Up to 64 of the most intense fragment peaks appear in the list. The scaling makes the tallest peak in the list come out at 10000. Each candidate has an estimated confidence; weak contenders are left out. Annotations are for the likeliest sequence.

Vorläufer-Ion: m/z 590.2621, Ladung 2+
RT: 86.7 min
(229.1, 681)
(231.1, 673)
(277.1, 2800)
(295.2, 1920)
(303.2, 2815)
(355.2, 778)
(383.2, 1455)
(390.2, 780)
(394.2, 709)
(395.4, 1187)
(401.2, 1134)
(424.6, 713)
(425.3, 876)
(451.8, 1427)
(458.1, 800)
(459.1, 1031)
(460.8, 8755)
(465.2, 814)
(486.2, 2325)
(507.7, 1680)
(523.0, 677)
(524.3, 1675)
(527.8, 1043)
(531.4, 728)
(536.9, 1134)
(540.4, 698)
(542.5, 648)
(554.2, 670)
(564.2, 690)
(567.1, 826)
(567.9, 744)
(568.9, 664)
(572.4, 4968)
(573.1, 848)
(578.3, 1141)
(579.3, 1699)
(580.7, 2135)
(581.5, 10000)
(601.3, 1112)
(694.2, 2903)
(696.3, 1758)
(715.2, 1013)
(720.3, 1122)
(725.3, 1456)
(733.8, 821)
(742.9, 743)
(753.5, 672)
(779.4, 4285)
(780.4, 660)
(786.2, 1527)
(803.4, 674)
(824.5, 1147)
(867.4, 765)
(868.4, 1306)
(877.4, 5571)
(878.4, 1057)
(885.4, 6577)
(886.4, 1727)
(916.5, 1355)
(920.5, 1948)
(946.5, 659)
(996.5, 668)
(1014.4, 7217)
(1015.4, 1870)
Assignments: y2 at 295.2; y3 at 394.2; y4 at 465.2; y5 at 579.3; y6 at 694.2; b5 at 486.2; b6 at 601.3; b7 at 715.2; b8 at 786.2; b9 at 885.4; b10 at 1014.4; y2-H2O at 277.1; b4-H2O at 355.2; b9-H2O at 867.4; b9-NH3 at 868.4; b10-H2O at 996.5; precursor-H2O++ at 581.5; b9 13C at 886.4; b10 13C at 1015.4
Ranked matches:
- ADADLDNAVEF, 99%
Modified residues: none
Error: +0.4 ppm
Explained intensity: 42%
Backbone bonds with an ion: 6 of 10
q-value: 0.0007
Protein's organism: Homo sapiens
Measured neutral mass: 1178.510 Da
Order taken from the database: A1-L5

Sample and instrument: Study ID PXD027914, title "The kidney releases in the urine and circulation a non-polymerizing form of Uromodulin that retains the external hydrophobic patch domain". The biological source of the sample is Homo sapiens. Sample conditions: method: Orbitrap Fusion Lumos, chymotrypsin digest, CID. Proteolysis was carried out with chymotrypsin. How were the ions fragmented? By CID. The fragment scans are low resolution (about ±0.5 m/z).